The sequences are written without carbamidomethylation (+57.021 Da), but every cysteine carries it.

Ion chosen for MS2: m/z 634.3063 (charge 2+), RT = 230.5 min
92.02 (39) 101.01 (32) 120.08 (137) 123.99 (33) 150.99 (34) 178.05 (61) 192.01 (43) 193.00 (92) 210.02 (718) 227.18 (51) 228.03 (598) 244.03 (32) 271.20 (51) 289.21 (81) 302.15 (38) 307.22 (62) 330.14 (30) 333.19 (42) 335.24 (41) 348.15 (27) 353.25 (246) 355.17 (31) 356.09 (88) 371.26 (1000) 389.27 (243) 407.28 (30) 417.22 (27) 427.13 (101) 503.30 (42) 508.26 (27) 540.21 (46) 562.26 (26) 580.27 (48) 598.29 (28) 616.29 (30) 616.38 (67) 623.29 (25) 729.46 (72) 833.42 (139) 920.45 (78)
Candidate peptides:
1. [+42.0106]-GTFSPLDWFR - 90%
Elemental formula: C61H82N14O16
Monoisotopic mass: 1266.6033 Da
Precursor mass error: -4.2 ppm
Intensity explained: 11%
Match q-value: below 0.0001
Order not shown by the fragments: G1-F3, P5-L6, W8-R10
What each peak is:
y6 833.42
imm(F) 120.08
y7 920.45
b3-H2O 330.14
y6 2+ 417.22
b3 348.15
y3 508.26
y4 623.29

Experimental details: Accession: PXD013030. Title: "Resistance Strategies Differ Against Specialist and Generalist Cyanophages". The sample: organism: Synechococcus; treatment: cyanophage infection. The digesting enzyme was trypsin. Instrument: Q Exactive; fragmentation: HCD.